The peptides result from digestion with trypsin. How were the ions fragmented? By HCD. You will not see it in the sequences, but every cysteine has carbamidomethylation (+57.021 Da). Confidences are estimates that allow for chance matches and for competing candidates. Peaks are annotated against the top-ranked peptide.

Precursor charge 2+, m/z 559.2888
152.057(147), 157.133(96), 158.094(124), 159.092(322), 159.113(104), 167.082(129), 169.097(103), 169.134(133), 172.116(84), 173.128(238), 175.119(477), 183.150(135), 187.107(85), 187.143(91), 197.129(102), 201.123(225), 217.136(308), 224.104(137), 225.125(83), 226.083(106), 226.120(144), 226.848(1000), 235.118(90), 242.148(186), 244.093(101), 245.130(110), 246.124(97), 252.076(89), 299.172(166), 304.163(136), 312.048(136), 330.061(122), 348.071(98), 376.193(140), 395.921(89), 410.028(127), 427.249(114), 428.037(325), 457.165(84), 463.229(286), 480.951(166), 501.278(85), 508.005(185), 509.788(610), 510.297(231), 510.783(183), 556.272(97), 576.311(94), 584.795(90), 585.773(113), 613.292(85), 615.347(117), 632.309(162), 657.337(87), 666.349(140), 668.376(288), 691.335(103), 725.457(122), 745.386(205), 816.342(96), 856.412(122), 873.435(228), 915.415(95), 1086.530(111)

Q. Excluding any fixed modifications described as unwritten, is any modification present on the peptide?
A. Negative.

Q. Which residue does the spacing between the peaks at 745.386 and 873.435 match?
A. The gap equals 128.049 and corresponds to glutamine (Q), which has a residue mass of 128.059.

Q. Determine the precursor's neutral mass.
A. 1116.563 Da [(m/z − 1.00728) × 2].

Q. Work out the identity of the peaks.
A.
| m/z | ion |
|---|---|
| 175.119 | y(1) |
| 304.163 | y(2) |
| 632.309 | y(5) |
| 745.386 | y(6) |
| 873.435 | y(7) |
| 245.130 | b(2) |
| 158.094 | y(1)-17 |
| 856.412 | y(7)-17 |
| 217.136 | a(2) |

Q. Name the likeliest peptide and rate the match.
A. MLQLNVDER
Conf.: 0.99

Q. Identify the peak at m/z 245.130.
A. m/z 245.130 is labelled b(2), which refers to the first 2 residues (ML), charge 1+.